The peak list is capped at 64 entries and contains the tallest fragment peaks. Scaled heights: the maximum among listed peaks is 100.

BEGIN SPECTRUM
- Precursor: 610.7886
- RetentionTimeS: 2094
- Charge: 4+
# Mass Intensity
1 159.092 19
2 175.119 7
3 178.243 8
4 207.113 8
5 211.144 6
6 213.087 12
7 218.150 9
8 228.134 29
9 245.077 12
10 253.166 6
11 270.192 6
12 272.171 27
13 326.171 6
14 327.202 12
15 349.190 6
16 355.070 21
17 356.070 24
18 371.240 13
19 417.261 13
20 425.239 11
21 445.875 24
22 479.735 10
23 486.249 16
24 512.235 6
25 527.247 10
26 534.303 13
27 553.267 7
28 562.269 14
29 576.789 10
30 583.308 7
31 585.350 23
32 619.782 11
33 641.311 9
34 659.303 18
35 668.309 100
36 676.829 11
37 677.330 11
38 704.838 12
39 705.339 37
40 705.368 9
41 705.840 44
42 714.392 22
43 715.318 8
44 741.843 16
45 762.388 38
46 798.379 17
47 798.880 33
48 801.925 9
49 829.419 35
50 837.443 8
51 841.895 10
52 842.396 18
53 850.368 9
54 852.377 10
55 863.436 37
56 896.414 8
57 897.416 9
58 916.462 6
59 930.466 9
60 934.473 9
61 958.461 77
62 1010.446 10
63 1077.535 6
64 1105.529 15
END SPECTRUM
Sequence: LRFPAEDEFPDLSAHNN[+0.9840]HMAK (60%); alternatively LRFPAEDEFPDLSAHN[+0.9840]NHMAK (35%)
Taxon: Homo sapiens
Precursor neutral mass: 2439.125 Da
Marked peaks for the first candidate: 218.150: y2, 349.190: y3, 486.249: y4, 715.318: y6, 852.377: y7, 1010.446: y9, 562.269: y10²⁺, 619.782: y11²⁺, 668.309: y12²⁺, 445.875: y12³⁺, 741.843: y13²⁺, 270.192: b2, 417.261: b3, 585.350: b5, 714.392: b6, 829.419: b7, 958.461: b8, 479.735: b8²⁺, 1105.529: b9, 553.267: b9²⁺, 659.303: b11²⁺, 253.166: b2-NH3, 930.466: a8, 1077.535: a9, 213.087: internal PD, 245.077: internal ED, 326.171: internal PDL

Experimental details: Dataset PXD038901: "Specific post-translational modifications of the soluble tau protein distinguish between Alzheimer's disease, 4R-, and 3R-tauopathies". Sample origin: Homo sapiens. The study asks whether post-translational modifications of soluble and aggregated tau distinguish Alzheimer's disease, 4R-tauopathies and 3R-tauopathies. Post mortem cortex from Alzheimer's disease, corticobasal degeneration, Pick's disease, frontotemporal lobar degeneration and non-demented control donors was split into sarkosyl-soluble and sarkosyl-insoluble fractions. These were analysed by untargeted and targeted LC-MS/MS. Proteolysis was carried out with trypsin. Data were collected with HCD fragmentation on Orbitrap Fusion Lumos.